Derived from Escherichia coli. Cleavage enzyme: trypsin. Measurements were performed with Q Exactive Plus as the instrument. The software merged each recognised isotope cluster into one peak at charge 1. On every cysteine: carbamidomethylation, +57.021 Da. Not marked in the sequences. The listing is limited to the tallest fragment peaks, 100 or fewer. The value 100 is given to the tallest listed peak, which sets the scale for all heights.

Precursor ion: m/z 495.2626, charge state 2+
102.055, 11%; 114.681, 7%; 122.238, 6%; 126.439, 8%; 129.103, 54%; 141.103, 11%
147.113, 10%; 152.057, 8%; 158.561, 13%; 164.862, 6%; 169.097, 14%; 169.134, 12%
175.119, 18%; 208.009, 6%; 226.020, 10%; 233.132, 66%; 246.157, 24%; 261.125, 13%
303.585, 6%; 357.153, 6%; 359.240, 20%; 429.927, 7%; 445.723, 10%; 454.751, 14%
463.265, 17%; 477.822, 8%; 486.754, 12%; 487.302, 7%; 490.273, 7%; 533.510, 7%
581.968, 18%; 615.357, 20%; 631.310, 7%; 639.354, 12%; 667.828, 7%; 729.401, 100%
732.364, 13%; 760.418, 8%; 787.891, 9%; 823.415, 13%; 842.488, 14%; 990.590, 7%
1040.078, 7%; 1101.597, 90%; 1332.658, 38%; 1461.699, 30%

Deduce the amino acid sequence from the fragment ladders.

The neutral mass is 988.511 Da for the 2+ precursor at m/z 495.2626.

Reading from the C-terminal end, the y series starts at water plus a proton (19.018):
y1 175.119: +156.101 = R
y2 246.157: +71.038 = A
y3 359.240: +113.083 = L/I
y4 487.302: +128.062 = Q
y5 615.357: +128.055 = Q
y6 729.401: +114.044 = N
y7 842.488: +113.087 = L/I
Remainder from the last y ion to MH+: 147.03 = M(+15.99)

The matching peptide is M(ox)LNQQLAR; 988.512 Da is its calculated mass. Caveat: nothing in these steps tells L from I.

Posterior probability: 0.99
Marked peaks: 175.119 y1 +R; 246.157 y2 +A; 359.240 y3 +L; 487.302 y4 +Q; 615.357 y5 +Q; 729.401 y6 +N; 842.488 y7 +L; 261.125 b2 +M(ox)L; 233.132 a2; 463.265 parent-CH4SO^2; 486.754 parent-NH3^2